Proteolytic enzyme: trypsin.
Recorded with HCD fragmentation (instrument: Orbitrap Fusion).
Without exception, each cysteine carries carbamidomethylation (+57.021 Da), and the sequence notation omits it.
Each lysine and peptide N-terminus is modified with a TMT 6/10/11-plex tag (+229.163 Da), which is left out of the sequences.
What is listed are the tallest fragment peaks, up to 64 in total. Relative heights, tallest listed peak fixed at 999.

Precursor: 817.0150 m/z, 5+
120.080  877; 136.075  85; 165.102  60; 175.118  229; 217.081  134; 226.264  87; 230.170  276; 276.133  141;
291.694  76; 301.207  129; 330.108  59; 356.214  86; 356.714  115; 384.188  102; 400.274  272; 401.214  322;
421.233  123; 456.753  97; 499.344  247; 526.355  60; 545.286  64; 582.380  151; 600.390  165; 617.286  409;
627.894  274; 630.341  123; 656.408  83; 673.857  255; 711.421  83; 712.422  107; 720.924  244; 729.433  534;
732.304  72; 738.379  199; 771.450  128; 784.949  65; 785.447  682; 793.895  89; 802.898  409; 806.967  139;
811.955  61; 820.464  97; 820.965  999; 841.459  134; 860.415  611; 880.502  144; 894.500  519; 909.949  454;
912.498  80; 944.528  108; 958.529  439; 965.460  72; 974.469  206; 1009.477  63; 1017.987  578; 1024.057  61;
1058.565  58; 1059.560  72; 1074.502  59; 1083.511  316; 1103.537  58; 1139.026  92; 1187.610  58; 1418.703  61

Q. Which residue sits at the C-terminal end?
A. That is arginine (R).

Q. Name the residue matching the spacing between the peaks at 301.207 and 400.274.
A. With a residue mass of 99.068, valine (V) matches the gap of 99.067.

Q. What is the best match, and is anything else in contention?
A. {"AVVTEPAKGEEAFQMSEVDEESGLKDSEPER": "99%"}

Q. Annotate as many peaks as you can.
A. 120.080 [imm F]; 175.118 [y1]; 217.081 [internal-SE]; 230.170 [whole tag]; 276.133 [internal-FQ]; 301.207 [b1]; 384.188 [y3-NH3]; 400.274 [b2]; 401.214 [y3]; 499.344 [b3]; 526.355 [internal-PAK]; 545.286 [y7^2]; 582.380 [b4-H2O]; 600.390 [b4]; 617.286 [y5]; 627.894 [b8^2]; 630.341 [y9^2]; 656.408 [b9^2]; 673.857 [y10^2]; 711.421 [b5-H2O]; 712.422 [internal-PAKGE]; 720.924 [b10^2]; 729.433 [b5]; 738.379 [y11^2]; 785.447 [b11^2]; 793.895 [y12-H2O^2]; 802.898 [y12^2]; 811.955 [b12-H2O^2]; 820.965 [b12^2]; 841.459 [internal-PAKGEE]; 860.415 [y13^2]; 894.500 [b13^2]; 909.949 [y14^2]; 958.529 [b14^2]; 965.460 [y15-H2O^2]; 974.469 [y15^2]; 1009.477 [y16-NH3^2]; 1017.987 [y16^2]; 1024.057 [b15^2]; 1058.565 [b16-H2O^2]; 1074.502 [y17-H2O^2]; 1083.511 [y17^2]; 1139.026 [y18-NH3^2]

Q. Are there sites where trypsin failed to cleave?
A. The number of missed sites is 2: after K8 and K25.

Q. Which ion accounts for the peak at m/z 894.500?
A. m/z 894.500 represents b13^2, namely the first 13 residues (AVVTEPAKGEEAF), charge 2+.